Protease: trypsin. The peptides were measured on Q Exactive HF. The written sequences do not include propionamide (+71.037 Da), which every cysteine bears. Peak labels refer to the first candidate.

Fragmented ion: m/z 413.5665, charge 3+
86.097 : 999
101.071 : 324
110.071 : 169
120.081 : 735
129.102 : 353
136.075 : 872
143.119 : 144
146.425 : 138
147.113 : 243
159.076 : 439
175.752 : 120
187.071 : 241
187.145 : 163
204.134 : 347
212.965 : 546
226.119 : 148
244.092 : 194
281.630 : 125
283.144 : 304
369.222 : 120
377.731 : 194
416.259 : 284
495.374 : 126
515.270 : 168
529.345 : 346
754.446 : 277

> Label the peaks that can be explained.
416.259 → y3
529.345 → y4
377.731 → y6(2+)
187.071 → b2
244.092 → b3
369.222 → y6-NH3(2+)
159.076 → a2
86.097 → immonium L/I
101.071 → immonium Q

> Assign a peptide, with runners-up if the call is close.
{"DAGIQPQLQIR": 0.99}

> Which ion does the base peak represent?
It is immonium L/I at m/z 86.097: the immonium ion of leucine or isoleucine.

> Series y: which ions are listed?
y3, y4 and y6.

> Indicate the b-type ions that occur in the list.
b2 and b3.

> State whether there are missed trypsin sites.
Count: 0.